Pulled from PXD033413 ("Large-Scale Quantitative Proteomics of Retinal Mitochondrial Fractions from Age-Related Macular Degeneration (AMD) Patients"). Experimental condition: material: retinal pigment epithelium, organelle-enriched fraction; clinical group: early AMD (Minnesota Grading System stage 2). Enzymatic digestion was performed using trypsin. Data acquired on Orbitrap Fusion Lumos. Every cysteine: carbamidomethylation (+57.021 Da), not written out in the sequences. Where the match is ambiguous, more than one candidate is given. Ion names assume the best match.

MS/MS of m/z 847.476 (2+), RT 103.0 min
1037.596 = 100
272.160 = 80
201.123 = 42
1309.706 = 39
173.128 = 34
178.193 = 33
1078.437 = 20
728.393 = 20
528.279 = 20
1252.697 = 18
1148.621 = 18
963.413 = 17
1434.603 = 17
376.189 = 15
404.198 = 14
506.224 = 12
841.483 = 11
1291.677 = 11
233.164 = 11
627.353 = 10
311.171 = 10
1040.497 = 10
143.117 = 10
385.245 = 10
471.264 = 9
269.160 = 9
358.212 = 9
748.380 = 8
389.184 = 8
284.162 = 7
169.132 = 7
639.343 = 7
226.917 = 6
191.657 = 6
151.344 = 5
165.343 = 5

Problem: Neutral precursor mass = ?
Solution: It is 1692.937 Da, since (m/z − 1.00728) × 2 gives that value.

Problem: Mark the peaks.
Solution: {"a2": 173.128, "b2": 201.123, "y2": 269.160, "b3": 272.160, "b4": 385.245, "y4": 471.264, "y5": 528.279, "y6": 627.353, "b7-H2O": 639.343, "y7": 728.393, "y8": 841.483, "y10": 1037.596, "y11-NH3": 1148.621, "y12": 1252.697, "y13": 1309.706}

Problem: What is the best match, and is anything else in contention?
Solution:
1) SIAIGSQPVLTVGTTHI - 0.99

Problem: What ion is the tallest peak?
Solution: m/z 1037.596 corresponds to y10, i.e. the last 10 residues (PVLTVGTTHI), charge 1+.